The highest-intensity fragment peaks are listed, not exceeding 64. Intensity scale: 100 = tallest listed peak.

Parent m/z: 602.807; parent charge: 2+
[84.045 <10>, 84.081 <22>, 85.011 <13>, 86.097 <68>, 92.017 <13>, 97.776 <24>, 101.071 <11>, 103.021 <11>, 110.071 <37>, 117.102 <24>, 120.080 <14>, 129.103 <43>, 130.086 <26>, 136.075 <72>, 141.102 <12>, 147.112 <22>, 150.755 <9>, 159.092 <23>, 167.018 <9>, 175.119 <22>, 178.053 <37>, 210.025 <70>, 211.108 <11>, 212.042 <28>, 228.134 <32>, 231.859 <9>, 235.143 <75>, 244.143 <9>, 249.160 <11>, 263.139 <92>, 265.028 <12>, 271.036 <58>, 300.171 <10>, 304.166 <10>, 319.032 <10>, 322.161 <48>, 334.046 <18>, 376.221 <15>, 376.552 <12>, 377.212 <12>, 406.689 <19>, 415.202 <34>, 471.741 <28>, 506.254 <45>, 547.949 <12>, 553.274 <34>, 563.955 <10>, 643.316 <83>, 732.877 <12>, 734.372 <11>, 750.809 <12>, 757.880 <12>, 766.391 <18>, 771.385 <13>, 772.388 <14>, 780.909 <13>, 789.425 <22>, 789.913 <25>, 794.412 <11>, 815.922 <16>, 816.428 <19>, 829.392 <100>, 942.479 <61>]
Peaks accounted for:
- imm. E-H2O, 84.05
- imm. L/I, 86.10
- imm. H, 110.07
- imm. Y, 136.08
- imm. W, 159.09
- y1, 175.12
- a2, 235.14
- b2, 263.14
- internal-LW, 300.17
- y5^2, 322.16
- b3, 376.22
- y3, 377.21
- y6-NH3^2, 406.69
- y6^2, 415.20
- y7^2, 471.74
- y4, 506.25
- y8^2, 553.27
- y5, 643.32
- y6, 829.39
- y7, 942.48
Rank 1: VYLWHETTR 99%
Mods: none | Monoisotopic mass: 1203.6037 Da | Share of listed intensity explained: 53% | From protein: Photosystem I iron-sulfur center (psaC, P62090) | Location: 67-75 | Precursor neutral mass: 1203.599 Da | Order taken from the database: none

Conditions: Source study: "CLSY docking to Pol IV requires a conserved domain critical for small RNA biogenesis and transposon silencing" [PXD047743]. The sample was taken from Arabidopsis thaliana. Recorded for this sample: material: flowers, immunoprecipitated. Proteins were proteolysed with trypsin. Source instrument: Q Exactive.